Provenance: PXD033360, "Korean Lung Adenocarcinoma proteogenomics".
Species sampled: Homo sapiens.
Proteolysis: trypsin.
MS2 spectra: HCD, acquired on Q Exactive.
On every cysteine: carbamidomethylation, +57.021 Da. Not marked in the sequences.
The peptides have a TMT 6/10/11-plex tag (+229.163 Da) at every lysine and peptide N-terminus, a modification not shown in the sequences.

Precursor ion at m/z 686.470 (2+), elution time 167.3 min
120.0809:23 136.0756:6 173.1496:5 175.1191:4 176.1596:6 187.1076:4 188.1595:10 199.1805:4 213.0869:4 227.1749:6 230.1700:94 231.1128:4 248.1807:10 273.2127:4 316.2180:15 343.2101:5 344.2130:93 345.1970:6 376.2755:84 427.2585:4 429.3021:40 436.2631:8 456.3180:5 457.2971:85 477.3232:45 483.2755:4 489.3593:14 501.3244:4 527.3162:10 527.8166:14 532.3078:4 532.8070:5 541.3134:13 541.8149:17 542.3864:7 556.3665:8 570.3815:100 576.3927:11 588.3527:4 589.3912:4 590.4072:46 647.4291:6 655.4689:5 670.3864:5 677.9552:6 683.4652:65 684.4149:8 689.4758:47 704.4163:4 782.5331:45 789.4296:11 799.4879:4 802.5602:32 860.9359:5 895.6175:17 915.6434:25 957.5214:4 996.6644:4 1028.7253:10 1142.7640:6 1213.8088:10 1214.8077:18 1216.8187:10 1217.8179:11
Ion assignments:
  570.3815 b3
  230.1700 whole tag
  344.2130 b1
  457.2971 b2
  376.2755 y1
  683.4652 b4
  689.4758 y4
  590.4072 y3
  782.5331 b5
  477.3232 y2
  429.3021 a2
  802.5602 y5
  915.6434 y6
  895.6175 b6
  316.2180 a1
  1028.7253 y7
  542.3864 a3
  227.1749 int(IL)
  677.9552 precursor-NH3++
  655.4689 a4
  996.6644 b7
  199.1805 int(IL-CO)
Sequences that fit:
* NILIVLTK: 0.99
Formula: C59[13C]8H120N12[15N]2O15; Calculated monoisotopic mass: 1370.9267 Da; Matched intensity: 73%; Bonds covered: 7 of 7; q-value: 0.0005; Protein: THO complex subunit 2 (THOC2, Q8NI27); Location: 1122-1129; Organism: Homo sapiens; Observed mass: 1370.925 Da; Order taken from the database: none